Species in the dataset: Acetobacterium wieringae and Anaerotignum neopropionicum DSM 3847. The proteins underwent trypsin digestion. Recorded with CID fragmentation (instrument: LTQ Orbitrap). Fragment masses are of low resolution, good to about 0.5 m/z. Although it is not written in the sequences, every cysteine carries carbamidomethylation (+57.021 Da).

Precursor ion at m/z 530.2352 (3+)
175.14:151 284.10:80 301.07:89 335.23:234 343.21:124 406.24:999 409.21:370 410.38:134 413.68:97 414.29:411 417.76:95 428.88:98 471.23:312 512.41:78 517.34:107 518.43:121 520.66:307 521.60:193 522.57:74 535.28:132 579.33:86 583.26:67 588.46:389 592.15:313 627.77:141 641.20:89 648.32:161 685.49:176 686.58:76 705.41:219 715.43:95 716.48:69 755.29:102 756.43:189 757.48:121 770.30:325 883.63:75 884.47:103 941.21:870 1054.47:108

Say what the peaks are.
m/z 175.14: y(1)
m/z 335.23: y(2)
m/z 343.21: b(3)
m/z 406.24: y(3)
m/z 414.29: b(4)
m/z 417.76: y(7)(2+)
m/z 471.23: b(9)(2+)
m/z 517.34: y(4)-H2O
m/z 535.28: y(4)
m/z 579.33: y(10)-H2O(2+)
m/z 583.26: b(11)-H2O(2+)
m/z 588.46: y(10)(2+)
m/z 592.15: b(11)(2+)
m/z 627.77: b(12)(2+)
m/z 648.32: y(5)
m/z 705.41: y(6)
m/z 755.29: b(7)
m/z 884.47: b(8)
m/z 1054.47: b(10)

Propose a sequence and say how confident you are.
INDAPDEEGLEACR 0.99

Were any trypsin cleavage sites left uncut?
Count: 0.